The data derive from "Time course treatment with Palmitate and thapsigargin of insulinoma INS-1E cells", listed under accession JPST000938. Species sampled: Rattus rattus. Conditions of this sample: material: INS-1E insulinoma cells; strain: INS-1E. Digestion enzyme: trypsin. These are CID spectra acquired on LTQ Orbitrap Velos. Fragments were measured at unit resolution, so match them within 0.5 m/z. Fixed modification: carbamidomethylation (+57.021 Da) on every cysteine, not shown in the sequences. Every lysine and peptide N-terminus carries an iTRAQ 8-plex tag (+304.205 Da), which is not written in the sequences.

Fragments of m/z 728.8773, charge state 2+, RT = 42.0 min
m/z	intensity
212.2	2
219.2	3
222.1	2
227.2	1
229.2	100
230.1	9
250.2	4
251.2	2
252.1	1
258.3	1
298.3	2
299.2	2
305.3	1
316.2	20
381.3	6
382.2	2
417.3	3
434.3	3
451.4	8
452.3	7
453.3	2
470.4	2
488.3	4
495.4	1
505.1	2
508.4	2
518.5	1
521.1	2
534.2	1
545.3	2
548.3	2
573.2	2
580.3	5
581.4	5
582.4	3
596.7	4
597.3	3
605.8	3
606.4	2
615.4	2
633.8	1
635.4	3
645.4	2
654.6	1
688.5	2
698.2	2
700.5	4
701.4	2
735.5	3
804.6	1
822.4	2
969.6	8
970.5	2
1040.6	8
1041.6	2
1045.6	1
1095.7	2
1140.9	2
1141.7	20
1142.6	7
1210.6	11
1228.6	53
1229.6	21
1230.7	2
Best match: EATESFATSPL
Confidence in the match: 99%
Modifications: only the fixed ones; Molecular formula: C57[13C]7H101N14[15N]O23; Share of listed intensity explained: 69%; Bonds covered: 7 of 10; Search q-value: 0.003; Neutral mass: 1455.740 Da
Explained peaks:
ion	m/z
y2	229.2
b9	1228.6
b9 isotope	1229.6
b8	1141.7
y3	316.2
b9-H2O	1210.6
b7	1040.6
b6	969.6
b8 isotope	1142.6
y5	488.3
b4	735.5
y6	635.4
y4	417.3
b1	434.3
b7 isotope	1041.6
b5	822.4
b6 isotope	970.5